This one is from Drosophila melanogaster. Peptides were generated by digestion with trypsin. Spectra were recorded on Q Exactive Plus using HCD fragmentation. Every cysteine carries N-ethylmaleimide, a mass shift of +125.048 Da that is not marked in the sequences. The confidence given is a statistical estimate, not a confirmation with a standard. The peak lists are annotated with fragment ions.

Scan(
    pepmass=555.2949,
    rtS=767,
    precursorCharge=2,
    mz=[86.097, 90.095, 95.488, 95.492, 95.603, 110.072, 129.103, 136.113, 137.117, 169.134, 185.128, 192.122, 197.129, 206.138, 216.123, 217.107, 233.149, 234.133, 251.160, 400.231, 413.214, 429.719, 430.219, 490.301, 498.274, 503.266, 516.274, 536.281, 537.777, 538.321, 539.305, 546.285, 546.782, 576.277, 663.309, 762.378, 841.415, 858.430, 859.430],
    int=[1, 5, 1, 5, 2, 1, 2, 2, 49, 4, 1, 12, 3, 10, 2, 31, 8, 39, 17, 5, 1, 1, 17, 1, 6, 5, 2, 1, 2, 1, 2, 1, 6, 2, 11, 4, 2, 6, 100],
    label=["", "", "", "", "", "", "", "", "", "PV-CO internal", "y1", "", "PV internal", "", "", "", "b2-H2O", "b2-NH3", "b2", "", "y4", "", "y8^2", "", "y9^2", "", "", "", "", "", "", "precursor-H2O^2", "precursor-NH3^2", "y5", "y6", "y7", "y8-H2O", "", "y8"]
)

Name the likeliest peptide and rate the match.
NK[Label:13C(6)15N(2)]PVSYNGGR[Label:13C(6)15N(4)]
Confidence in the match: 0.99
Other candidates: nothing close

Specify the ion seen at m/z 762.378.
The signal at m/z 762.378 is annotated y7: the last 7 residues (VSYNGGR), charge 1+.